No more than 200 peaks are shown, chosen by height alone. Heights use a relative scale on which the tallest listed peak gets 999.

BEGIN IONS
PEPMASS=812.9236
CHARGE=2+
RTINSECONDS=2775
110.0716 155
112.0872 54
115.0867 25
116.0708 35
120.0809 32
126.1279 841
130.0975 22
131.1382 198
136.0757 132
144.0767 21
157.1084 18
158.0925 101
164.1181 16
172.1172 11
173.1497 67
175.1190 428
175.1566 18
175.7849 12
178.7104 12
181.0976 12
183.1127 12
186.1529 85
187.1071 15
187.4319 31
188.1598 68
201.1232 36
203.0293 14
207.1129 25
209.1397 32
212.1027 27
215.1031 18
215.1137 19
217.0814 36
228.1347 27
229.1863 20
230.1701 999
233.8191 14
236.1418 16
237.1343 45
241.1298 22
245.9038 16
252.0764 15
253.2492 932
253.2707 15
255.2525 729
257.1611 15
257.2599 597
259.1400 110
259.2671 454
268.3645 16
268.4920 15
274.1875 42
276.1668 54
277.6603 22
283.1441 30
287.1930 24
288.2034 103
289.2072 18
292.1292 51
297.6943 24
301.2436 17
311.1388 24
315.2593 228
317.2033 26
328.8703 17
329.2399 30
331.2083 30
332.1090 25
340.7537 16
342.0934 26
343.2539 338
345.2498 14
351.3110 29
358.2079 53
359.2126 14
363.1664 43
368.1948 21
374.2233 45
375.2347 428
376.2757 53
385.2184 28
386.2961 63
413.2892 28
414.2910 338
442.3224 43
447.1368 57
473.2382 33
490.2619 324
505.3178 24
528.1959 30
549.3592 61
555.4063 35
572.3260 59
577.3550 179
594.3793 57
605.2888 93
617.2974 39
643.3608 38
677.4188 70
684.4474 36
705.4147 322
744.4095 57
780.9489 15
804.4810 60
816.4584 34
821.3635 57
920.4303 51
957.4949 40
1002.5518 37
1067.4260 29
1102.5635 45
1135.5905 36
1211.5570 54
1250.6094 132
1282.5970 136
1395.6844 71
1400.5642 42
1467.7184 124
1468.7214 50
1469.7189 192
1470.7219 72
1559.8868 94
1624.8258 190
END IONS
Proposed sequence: (+229.16)-LAYQVSEDDVTR, confident
Elemental formula: C67[13C]4H114N17[15N]O25
Monoisotopic mass: 1623.8307 Da
Mass error: +1.2 ppm
Intensity explained: 51%
Backbone bonds with an ion: 10 of 11
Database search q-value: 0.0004
Protein match: mitochondrial processing peptidase (KIW84_034697, A0A9D4Y4M4)
Location: 431-442
Matched peaks: imm. R-NH3 112.0872 | reporter 126.1279 | reporter 131.1382 | imm. Y 136.0757 | y1-H2O 157.1084 | y1-NH3 158.0925 | y1 175.1190 | cleaved tag 230.1701 | y2-NH3 259.1400 | y2 276.1668 | a1 315.2593 | int. SED 332.1090 | b1 343.2539 | y3-NH3 358.2079 | y3-NH3 13C 359.2126 | int. AYQ 363.1664 | y3 375.2347 | a2 386.2961 | b2 414.2910 | int. SEDD 447.1368 | y4-NH3 473.2382 | y4 490.2619 | a3 549.3592 | b3 577.3550 | y5 605.2888 | a4 677.4188 | b4 705.4147 | b5 804.4810 | y7 821.3635 | y8 920.4303 | b7-H2O 1002.5518 | b8 1135.5905 | y10 1211.5570 | b9 1250.6094 | y11 1282.5970

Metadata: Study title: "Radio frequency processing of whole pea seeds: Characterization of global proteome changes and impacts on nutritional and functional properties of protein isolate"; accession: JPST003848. Material from Lathyrus oleraceus subsp. oleraceus was analysed. Experimental condition: material: seed protein isolate. Proteins were subjected to digestion with trypsin. Source instrument: Q Exactive.